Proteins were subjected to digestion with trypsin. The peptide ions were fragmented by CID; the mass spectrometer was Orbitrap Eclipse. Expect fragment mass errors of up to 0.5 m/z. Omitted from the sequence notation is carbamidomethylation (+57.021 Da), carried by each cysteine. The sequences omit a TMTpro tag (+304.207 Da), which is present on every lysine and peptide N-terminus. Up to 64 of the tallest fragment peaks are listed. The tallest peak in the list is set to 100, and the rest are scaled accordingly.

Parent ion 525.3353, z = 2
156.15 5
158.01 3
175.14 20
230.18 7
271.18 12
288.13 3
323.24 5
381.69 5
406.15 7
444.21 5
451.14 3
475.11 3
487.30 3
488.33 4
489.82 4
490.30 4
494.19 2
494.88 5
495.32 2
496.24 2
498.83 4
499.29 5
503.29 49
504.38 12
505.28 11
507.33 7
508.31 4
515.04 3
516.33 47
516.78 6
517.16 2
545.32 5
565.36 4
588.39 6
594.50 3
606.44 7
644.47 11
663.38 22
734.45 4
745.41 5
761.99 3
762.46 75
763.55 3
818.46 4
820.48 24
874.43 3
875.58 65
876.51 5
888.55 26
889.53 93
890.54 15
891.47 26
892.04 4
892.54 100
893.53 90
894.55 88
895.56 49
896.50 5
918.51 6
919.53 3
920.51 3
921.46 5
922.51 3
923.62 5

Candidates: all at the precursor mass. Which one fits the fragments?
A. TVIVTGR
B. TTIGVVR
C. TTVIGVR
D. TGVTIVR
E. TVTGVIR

E
In terms of matched b and y ions, the counts are 7 for A, 5 for B, 7 for C, 6 for D and 11 for E.

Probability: 99%
Fragment assignments: {"y1": 175.14, "y2-NH3": 271.18, "y2": 288.13, "y4": 444.21, "b2-H2O": 487.30, "prec-H2O++": 516.33, "y5": 545.32, "b3-H2O": 588.39, "b3": 606.44, "y6": 644.47, "b4": 663.38, "a5": 734.45, "b5": 762.46, "b5 iso1": 763.55, "b6": 875.58, "b6 iso1": 876.51}